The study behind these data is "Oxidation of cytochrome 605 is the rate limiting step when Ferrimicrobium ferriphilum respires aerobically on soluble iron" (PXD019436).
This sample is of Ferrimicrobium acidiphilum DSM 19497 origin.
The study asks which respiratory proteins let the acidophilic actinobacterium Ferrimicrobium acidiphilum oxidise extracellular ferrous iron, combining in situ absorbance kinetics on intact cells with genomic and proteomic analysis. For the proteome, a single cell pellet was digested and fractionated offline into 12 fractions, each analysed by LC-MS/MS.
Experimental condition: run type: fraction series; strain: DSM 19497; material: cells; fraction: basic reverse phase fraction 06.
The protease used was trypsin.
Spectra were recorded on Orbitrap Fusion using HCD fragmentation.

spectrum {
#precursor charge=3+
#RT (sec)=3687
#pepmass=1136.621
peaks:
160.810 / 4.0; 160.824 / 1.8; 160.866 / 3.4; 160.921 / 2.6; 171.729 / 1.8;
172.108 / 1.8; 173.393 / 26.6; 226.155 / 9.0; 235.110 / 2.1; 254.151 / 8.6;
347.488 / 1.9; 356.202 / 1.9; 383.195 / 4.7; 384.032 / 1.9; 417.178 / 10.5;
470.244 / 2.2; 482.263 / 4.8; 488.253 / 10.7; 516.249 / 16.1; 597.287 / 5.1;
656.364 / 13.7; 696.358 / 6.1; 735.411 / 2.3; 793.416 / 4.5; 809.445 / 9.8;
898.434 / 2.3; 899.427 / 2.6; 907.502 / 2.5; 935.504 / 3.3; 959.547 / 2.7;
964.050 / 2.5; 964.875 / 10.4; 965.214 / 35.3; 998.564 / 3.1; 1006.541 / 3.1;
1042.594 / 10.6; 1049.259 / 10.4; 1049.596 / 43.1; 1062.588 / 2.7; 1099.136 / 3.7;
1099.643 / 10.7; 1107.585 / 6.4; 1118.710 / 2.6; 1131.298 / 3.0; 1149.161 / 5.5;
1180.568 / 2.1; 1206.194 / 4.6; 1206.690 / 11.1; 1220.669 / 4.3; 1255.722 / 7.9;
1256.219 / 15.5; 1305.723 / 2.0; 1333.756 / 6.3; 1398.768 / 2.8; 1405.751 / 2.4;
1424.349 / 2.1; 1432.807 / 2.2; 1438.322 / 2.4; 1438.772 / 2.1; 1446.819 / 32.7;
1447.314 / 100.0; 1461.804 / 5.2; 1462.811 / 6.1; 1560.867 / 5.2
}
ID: DFPGVPEGVVDVIPVDLVVGAILTAAAHPPESVK
Confidence: probable
Molecular formula: C157H251N37O47
Backbone bonds with an ion: 16 of 33
Protein match: Short chain dehydrogenase (FEAC_14400, A0A0D8FU45)
Precursor neutral mass: 3406.841 Da
Ions assigned: a(2) (235.11) | PGV internal (254.15) | GVPE internal (383.20) | b(4) (417.18) | PEGVV internal (482.26) | a(5) (488.25) | b(5) (516.25) | PEGVVD internal (597.29) | y(6) (656.36) | y(7) (793.42) | b(9) (898.43) | y(9) (935.50) | y(10) (1006.54) | y(21)++ (1042.59) | y(32)+++ (1049.26) | y(22)++ (1099.14) | y(11) (1107.59) | y(24)++ (1206.19) | y(24)++ 13C (1206.69) | y(12) (1220.67) | y(25)++ (1255.72) | y(25)++ 13C (1256.22) | y(13) (1333.76) | y(29)++ (1446.82) | y(29)++ 13C (1447.31) | y(15) (1461.80) | y(15) 13C (1462.81) | y(16) (1560.87)